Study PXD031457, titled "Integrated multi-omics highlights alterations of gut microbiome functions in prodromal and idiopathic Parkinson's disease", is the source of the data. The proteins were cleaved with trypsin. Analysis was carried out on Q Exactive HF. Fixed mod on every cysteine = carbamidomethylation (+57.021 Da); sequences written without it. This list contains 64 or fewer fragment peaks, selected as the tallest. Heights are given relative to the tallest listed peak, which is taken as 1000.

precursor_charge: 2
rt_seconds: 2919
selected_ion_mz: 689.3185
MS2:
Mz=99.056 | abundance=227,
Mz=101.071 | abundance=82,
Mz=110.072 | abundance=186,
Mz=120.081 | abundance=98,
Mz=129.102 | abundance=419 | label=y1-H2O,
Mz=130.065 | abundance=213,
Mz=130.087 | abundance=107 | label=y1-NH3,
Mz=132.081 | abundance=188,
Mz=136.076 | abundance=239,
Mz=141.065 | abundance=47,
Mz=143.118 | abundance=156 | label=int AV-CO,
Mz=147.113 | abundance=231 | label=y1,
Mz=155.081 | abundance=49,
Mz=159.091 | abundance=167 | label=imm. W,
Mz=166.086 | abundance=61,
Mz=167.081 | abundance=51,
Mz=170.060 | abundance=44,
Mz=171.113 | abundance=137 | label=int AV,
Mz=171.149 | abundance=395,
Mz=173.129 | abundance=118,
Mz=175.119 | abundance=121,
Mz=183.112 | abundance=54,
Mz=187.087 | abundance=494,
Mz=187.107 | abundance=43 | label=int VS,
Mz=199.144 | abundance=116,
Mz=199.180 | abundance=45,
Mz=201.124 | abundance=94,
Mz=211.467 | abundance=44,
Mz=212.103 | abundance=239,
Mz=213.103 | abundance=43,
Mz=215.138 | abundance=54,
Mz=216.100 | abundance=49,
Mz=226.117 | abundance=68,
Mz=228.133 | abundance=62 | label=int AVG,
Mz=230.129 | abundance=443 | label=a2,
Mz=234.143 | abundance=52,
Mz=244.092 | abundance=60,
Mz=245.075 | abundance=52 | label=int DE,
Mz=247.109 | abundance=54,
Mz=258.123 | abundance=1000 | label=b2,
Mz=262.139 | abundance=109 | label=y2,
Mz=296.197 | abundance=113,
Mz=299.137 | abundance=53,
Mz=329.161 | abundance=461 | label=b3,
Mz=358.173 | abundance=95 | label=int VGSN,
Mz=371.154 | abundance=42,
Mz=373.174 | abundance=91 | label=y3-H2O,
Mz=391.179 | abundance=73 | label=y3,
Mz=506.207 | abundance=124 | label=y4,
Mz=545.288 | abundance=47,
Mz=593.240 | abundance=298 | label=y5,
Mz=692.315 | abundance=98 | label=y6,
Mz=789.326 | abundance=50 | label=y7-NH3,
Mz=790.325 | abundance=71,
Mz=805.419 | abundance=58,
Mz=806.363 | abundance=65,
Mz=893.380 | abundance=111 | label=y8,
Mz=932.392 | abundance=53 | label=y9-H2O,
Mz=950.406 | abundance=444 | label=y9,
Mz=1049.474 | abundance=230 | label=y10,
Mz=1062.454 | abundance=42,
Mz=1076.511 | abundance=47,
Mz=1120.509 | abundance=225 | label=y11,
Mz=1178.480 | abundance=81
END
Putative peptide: AWAVGSNVSDEDK 99%
PTMs: none
Chemical formula: C58H88N16O23
Precursor mass error: +1.2 ppm
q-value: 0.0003
Order not shown by the fragments: A1-W2, S6-N7